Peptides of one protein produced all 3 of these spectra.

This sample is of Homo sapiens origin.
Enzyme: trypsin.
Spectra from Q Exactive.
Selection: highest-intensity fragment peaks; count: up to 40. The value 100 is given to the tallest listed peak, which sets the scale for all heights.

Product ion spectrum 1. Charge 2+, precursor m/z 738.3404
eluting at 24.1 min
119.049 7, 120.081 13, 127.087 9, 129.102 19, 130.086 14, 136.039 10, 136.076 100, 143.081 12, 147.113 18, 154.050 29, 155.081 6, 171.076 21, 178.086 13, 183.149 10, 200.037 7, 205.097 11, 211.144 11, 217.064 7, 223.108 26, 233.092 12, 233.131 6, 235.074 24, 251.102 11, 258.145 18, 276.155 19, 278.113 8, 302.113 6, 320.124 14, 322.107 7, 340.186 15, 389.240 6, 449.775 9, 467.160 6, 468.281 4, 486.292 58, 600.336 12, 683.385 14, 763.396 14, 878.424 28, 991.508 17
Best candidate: YSSM(ox)IDYNPLEK
Estimated probability: 0.99
Assigned peaks:
- y1-H2O+, 129.102
- y1-NH3+, 130.086
- Imm-Y, 136.076
- y1+, 147.113
- internal-PL-CO, 183.149
- internal-PL, 211.144
- internal-SM(ox)-H2O, 217.064
- a2+, 223.108
- b2-H2O+, 233.092
- internal-SM(ox), 235.074
- b2+, 251.102
- y2-H2O+, 258.145
- y2+, 276.155
- internal-YN, 278.113
- b3-H2O+, 320.124
- internal-SSM(ox), 322.107
- internal-PLE, 340.186
- y3+, 389.240
- b4-H2O+, 467.160
- y4-H2O+, 468.281
- y4+, 486.292
- y5+, 600.336
- y6+, 763.396
- y7+, 878.424
- y8+, 991.508

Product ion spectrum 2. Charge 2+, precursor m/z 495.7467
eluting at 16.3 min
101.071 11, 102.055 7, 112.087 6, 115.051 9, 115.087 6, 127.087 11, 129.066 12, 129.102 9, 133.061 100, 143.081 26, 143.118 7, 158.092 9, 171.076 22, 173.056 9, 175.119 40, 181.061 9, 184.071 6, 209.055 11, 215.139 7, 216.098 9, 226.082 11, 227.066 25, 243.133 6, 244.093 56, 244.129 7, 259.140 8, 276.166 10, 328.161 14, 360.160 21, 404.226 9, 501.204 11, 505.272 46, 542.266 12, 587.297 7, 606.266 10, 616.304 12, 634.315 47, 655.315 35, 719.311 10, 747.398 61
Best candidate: DQLETQTR
Estimated probability: 0.99
Assigned peaks:
- Imm-Q, 101.071
- Imm-E, 102.055
- Imm-R-NH3, 112.087
- y1-NH3+, 158.092
- y1+, 175.119
- internal-LE-CO, 215.139
- a2+, 216.098
- b2-H2O+, 226.082
- b2-NH3+, 227.066
- internal-LE, 243.133
- b2+, 244.093
- y2-NH3+, 259.140
- y2+, 276.166
- y3+, 404.226
- y4+, 505.272
- y5-H2O+, 616.304
- y5+, 634.315
- y6+, 747.398

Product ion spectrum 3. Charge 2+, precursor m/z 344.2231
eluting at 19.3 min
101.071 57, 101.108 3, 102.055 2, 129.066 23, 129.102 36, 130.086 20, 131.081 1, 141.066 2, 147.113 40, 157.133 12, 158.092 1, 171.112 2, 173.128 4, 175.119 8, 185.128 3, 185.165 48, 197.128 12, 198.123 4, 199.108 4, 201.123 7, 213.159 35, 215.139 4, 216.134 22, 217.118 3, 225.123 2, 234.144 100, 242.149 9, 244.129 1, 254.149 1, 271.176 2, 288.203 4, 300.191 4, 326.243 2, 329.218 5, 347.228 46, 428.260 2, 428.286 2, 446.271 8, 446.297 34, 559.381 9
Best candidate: GAIVLSK
Estimated probability: 0.99
Assigned peaks:
- a2+, 101.071
- Imm-K, 101.108
- b2+, 129.066
- y1-H2O+, 129.102
- y1-NH3+, 130.086
- y1+, 147.113
- internal-AI-CO, 157.133
- internal-LS-CO, 173.128
- internal-AI, 185.128
- internal-IV-CO, 185.165
- internal-LS, 201.123
- internal-IV, 213.159
- y4-NH3++, 215.139
- y2-H2O+, 216.134
- y2-NH3+, 217.118
- y2+, 234.144
- b3+, 242.149
- internal-VLS, 300.191
- internal-IVL, 326.243
- y3-H2O+, 329.218
- y3+, 347.228
- y4-H2O+, 428.286
- y4+, 446.297
- y5+, 559.381

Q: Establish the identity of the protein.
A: Myocilin (MYOC, Q99972).

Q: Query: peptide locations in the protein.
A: DQLETQTR (129-136), GAIVLSK (399-405), YSSMIDYNPLEK (473-484).

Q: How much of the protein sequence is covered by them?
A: 27 of the 504 residues, or 5%.